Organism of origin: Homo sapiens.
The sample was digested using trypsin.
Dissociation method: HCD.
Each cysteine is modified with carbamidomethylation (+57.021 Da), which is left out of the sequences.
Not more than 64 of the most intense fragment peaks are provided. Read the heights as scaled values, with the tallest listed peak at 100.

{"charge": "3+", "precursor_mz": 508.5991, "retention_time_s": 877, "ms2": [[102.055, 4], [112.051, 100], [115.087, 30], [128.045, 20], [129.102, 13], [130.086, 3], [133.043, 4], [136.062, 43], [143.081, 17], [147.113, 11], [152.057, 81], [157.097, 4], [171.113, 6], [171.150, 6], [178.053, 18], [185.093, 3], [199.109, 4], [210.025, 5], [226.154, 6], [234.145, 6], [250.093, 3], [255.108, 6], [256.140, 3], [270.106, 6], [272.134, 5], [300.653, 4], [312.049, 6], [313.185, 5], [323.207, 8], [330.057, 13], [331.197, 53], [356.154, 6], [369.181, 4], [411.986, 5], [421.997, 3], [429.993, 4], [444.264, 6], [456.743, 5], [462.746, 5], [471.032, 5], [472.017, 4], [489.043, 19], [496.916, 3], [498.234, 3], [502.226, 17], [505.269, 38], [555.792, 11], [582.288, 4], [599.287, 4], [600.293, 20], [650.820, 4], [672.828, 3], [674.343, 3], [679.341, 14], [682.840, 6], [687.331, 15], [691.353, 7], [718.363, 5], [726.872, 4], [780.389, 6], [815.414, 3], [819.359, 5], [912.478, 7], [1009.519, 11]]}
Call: AANR(cit)TPPKSPGDPSK
Probability: 55%
Lower-ranked matches: AAN(deam)RTPPKSPGDPSK 40%
Source protein: Tubulin polymerization-promoting protein (TPPP, O94811); Residues: 10-24; Protein's organism: Homo sapiens
Labelled peaks for the leading candidate: 331.20 = y3; 505.27 = y10++; 115.09 = a2; 600.29 = y6; 143.08 = b2; 687.33 = y7; 129.10 = y1-H2O; 555.79 = y11++; 1009.52 = y10; 147.11 = y1; 323.21 = int. PPK; 691.35 = y13++; 912.48 = y9; 270.11 = int. PGD; 234.15 = y2; 682.84 = y13-NH3++; 313.19 = y3-H2O; 456.74 = y9++; 718.36 = y14-NH3++; 462.75 = b9++; 300.65 = y6++; 582.29 = y6-H2O; 726.87 = y14++; 157.10 = y3-H2O++; 815.41 = y8; 498.23 = b5-NH3; 130.09 = y1-NH3